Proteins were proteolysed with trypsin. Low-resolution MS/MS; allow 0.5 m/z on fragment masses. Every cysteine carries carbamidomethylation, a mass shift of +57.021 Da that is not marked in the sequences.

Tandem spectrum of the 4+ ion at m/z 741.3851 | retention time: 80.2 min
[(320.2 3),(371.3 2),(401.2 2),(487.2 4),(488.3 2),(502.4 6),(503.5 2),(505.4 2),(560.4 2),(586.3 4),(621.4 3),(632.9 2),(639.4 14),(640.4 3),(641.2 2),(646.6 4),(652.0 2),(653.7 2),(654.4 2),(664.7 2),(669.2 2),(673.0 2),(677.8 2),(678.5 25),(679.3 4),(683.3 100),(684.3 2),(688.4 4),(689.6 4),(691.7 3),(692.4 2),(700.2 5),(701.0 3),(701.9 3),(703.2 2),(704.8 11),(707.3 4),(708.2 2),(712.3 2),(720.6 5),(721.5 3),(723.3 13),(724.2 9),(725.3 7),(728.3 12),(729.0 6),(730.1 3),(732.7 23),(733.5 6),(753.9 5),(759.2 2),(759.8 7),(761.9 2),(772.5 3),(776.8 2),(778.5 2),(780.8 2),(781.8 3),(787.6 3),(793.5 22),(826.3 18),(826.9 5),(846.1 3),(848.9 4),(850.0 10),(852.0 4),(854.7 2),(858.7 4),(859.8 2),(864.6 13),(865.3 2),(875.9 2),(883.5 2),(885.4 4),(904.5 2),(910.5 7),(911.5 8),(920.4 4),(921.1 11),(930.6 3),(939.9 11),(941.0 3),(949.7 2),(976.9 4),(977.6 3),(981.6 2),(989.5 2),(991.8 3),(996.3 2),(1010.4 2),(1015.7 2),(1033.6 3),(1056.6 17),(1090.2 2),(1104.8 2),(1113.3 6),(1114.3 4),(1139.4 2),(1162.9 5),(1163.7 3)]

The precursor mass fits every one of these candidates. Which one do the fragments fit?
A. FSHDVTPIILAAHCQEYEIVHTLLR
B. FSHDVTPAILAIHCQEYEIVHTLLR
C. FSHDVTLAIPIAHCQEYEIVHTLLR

Best fit: A
Matching the b and y ions to the spectrum gives 34 for A, 27 for B and 27 for C.

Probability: 99%
Peak annotations: y(3) 401.2; b(4) 487.2; b(4) iso1 488.3; y(4) 502.4; y(4) iso1 503.5; b(5) 586.3; y(5)-H2O 621.4; y(5) 639.4; y(5) iso1 640.4; y(17)-H2O^3 683.3; b(18)^3 704.8; y(21)^3 826.3; y(22)^3 864.6; y(15)-H2O^2 911.5; b(9) 1010.4; b(18)^2 1056.6